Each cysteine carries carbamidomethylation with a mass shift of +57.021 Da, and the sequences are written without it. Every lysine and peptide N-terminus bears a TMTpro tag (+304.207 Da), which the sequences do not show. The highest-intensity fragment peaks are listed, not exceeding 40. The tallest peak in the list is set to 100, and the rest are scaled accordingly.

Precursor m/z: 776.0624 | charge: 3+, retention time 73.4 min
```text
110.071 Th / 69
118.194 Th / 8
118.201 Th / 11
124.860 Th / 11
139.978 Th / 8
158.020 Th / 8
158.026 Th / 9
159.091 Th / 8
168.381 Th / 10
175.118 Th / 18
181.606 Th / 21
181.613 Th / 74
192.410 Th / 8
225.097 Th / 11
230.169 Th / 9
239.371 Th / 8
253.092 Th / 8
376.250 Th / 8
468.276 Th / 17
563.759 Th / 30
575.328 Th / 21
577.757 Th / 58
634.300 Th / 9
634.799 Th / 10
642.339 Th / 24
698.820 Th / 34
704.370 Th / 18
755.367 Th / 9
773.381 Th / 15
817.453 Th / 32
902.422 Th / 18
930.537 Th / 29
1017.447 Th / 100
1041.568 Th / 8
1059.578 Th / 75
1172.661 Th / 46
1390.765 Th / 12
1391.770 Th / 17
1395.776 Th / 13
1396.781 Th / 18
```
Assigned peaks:
- y1 +R, 175.118
- y4 +WTL, 575.328
- y5 +E, 704.370
- y6 +L, 817.453
- y7 +I, 930.537
- y8 +E, 1059.578
- y9 +L, 1172.661
- b1 +Y, 468.276
- b3 +SS, 642.339
- b4 +M, 773.381
- b5 +E, 902.422
- b6 +D, 1017.447
- b7^2 +H, 577.757
- b8^2 +L, 634.300
- b9^2 +E, 698.820
- b10^2 +I, 755.367
- y8-H2O, 1041.568
- internal DH-CO, 225.097
- internal DH, 253.092
- imm H, 110.071
- imm W, 159.091
- b8^2+i, 634.799
Interpretation: YSSMEDHLEILEWTLR [0.99]
PTMs: only the fixed ones
Elemental formula: C98[13C]7H161N23[15N]2O32S
Calculated mass: 2325.1636 Da
Bonds covered: 12 of 15
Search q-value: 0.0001
Source protein: DNA polymerase delta subunit 2 (POLD2, P49005)
Residues: 355-370
Species: Homo sapiens
Observed mass: 2325.165 Da
Order not fixed by the main ion series: W13-L15

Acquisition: The sample under study is from Homo sapiens. The study asks why Merkel cell carcinoma cells are sensitive to PRMT5 inhibition. Cells were treated with a PRMT5 inhibitor for 4, 8 or 12 days and profiled by multiplexed TMT proteomics, alongside CRISPR screening and transcriptome analysis of detained intron splicing. Experimental condition: material: Merkel cell carcinoma cells. The proteins were cleaved with trypsin. MS/MS on Orbitrap Eclipse, fragmentation by HCD.